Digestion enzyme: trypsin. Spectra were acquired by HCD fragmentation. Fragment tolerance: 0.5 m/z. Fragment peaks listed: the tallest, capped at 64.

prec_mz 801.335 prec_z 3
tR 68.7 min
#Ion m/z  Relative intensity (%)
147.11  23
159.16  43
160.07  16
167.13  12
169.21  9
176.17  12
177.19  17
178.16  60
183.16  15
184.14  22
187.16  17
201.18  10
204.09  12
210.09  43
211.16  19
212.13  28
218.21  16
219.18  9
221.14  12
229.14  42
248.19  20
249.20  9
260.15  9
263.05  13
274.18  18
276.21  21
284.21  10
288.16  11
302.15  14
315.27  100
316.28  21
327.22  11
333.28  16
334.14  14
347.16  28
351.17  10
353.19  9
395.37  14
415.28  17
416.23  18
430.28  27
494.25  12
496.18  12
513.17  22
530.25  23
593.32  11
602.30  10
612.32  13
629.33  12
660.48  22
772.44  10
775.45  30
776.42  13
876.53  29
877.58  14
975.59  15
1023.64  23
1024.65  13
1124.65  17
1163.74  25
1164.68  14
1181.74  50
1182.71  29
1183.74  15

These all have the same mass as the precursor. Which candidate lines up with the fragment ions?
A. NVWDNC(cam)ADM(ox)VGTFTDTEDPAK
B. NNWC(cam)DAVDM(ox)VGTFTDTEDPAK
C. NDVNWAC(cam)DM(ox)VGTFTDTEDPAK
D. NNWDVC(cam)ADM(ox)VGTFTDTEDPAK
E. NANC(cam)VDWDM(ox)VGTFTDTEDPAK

D, peptide NNWDVC(cam)ADM(ox)VGTFTDTEDPAK. Looking at matched b and y ions, we get 12 for A, 13 for B, 12 for C, 15 for D and 11 for E.

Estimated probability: 99%
Fragment annotation: 315.27 = y3; 1181.74 = y11; 159.16 = imm(W); 229.14 = b2; 775.45 = y7; 1182.71 = y11 M+1; 876.53 = y8; 212.13 = b2-NH3; 430.28 = y4; 1023.64 = y9; 147.11 = y1; 530.25 = b4; 660.48 = y6; 415.28 = b3; 1124.65 = y10; 218.21 = y2; 975.59 = b8; 877.58 = y8 M+1; 1024.65 = y9 M+1; 776.42 = y7 M+1; 612.32 = b5-NH3; 629.33 = b5; 201.18 = a2 or y2-NH3; 602.30 = b10-H2O^2+